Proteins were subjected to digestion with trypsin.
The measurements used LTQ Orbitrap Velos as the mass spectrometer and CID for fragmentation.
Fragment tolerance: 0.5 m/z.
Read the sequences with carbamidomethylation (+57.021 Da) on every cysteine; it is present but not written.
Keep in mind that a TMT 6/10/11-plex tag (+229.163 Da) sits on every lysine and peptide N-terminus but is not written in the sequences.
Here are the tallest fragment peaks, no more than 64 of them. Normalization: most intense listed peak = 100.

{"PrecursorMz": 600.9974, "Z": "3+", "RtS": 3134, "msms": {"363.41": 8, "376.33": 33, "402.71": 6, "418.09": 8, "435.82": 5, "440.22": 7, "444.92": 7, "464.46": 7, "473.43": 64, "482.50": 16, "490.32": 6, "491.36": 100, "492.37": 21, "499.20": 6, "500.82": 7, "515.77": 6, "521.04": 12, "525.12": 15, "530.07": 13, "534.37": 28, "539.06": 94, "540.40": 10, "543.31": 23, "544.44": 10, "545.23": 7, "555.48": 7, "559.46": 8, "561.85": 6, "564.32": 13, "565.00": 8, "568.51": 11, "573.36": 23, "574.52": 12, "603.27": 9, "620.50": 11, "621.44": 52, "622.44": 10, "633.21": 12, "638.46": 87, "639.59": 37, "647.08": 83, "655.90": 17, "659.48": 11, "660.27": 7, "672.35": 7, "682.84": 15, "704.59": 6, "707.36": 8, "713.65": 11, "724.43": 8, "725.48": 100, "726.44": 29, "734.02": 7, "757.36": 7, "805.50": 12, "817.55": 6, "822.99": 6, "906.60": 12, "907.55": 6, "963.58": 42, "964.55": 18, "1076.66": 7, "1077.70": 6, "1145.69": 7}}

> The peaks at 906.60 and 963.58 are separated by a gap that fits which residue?
The residue mass of glycine (G) is 57.02, which matches the gap of 56.98.

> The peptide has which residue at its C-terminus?
Lysine, i.e. K.

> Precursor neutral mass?
(m/z − 1.00728) × 3 = 1799.970 Da.

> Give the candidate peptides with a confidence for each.
- YVEPSTGISFDK - 99%

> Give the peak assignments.
376.33: y1+, 491.36: y2+, 638.46: y3+, 725.48: y4+, 363.41: y4++, 621.44: b3+, 805.50: b5+, 906.60: b6+, 963.58: b7+, 482.50: b7++, 1076.66: b8+, 539.06: b8++, 713.65: b11++, 620.50: y3-H2O+, 444.92: b6-H2O++, 473.43: b7-H2O++, 530.07: b8-H2O++, 1145.69: b9-H2O+, 573.36: b9-H2O++, 647.08: b10-H2O++, 464.46: a2+, 622.44: b3+ 13C, 639.59: y3+ 13C, 726.44: y4+ 13C, 907.55: b6+ 13C, 964.55: b7+ 13C, 1077.70: b8+ 13C

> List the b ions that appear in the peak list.
b3, b5, b6, b7, b8 and b11.

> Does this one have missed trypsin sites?
No, none.